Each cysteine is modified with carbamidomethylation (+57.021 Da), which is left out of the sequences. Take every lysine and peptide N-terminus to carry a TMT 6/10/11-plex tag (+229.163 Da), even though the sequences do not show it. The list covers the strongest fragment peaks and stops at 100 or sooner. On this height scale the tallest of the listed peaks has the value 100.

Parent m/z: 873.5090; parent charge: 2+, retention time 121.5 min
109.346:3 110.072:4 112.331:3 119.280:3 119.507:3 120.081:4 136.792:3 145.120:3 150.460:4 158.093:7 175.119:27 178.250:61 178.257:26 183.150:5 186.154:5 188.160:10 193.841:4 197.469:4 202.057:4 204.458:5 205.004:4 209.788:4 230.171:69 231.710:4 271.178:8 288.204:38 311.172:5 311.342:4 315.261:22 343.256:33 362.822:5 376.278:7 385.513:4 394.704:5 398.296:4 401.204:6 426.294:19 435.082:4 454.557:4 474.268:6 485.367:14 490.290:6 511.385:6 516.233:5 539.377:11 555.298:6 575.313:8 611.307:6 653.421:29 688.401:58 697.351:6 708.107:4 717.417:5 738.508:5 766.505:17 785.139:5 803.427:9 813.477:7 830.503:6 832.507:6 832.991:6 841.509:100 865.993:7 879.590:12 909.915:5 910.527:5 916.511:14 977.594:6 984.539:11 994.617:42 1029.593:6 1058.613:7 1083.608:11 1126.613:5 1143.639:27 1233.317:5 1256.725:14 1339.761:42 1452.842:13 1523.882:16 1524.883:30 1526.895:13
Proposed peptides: {"LM[Oxidation]INILDLTGEIR": "very strong, 99%"}
Modifications: oxidation on M2 | Intensity explained: 62% | Bond coverage: 11 of 12 | Protein match: GntR domain protein (Dhaf_4413, B8FVL6) | Protein positions: 169-181 | Protein's organism: Desulfitobacterium hafniense
Peaks accounted for: parent-CH4SO++ (841.51), whole tag (230.17), y6 (688.40), y12-CH4SO (1339.76), b7-CH4SO (994.62), y2 (288.20), b1 (343.26), b4-CH4SO (653.42), y10 (1143.64), y1 (175.12), a1 (315.26), b2-CH4SO (426.29), b5-CH4SO (766.51), y8 (916.51), y11 (1256.73), b6-CH4SO (879.59), b3-CH4SO (539.38), y7 (803.43), y2-NH3 (271.18), y5 (575.31), y1-NH3 (158.09), b5-NH3 (813.48), b7 (1058.61), y9 (1029.59), b5 (830.50), b2 (490.29), int(LTGE) (401.20), y4 (474.27), y10-NH3 (1126.61), b4 (717.42)

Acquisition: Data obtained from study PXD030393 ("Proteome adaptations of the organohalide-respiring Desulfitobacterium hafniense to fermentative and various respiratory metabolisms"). Organism(s): Desulfitobacterium hafniense DCB-2. Sample conditions: strain: DCB-2; material: cells; extract: OFF-Gel peptide fraction; fraction: 01. Digestion of the proteins employed trypsin. Setup: Orbitrap Fusion Lumos, HCD.